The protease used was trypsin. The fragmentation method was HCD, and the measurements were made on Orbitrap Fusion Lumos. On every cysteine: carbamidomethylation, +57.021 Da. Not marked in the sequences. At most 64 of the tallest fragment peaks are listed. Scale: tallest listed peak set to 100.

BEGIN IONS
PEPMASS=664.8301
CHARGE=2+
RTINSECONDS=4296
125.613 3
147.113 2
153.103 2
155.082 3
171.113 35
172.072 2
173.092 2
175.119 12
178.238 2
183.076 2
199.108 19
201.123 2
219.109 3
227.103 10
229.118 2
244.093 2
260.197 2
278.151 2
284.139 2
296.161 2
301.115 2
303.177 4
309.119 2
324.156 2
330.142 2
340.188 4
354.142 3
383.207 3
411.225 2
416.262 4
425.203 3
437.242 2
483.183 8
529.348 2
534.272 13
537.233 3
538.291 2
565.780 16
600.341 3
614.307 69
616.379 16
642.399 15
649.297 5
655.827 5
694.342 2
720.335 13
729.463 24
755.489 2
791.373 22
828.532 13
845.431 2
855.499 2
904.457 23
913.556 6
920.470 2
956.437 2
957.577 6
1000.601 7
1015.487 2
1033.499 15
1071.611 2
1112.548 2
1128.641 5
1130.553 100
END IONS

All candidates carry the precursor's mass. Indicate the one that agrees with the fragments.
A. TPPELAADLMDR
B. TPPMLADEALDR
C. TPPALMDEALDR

Answer: A (TPPELAADLMDR). The counts of b and y ions that match are 14 for A, 7 for B and 7 for C.

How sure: 99%
Identified fragments: y1 at 175.119 | y4 at 534.272 | y5 at 649.297 | y6 at 720.335 | y7 at 791.373 | y8 at 904.457 | y9 at 1033.499 | y10 at 1130.553 | y10^2+ at 565.780 | y11^2+ at 614.307 | b2 at 199.108 | b3 at 296.161 | b4 at 425.203 | b5 at 538.291 | y9-18 at 1015.487 | y10-18 at 1112.548 | b3-18 at 278.151 | a2 at 171.113 | parent-18^2+ at 655.827 | int DL-28 at 201.123 | int PE at 227.103 | int DL at 229.118 | int PPE at 324.156 | int PEL at 340.188 | int PELA at 411.225 | int PPEL at 437.242
Likely interfering peptide: EAGNEVISIIGAR [z=2] - y3 at 303.177 | y4 at 416.262 | y5 at 529.348 | y6 at 616.379 | y7 at 729.463 | y8 at 828.532 | y9 at 957.577 | y10 at 1071.611 | y11 at 1128.641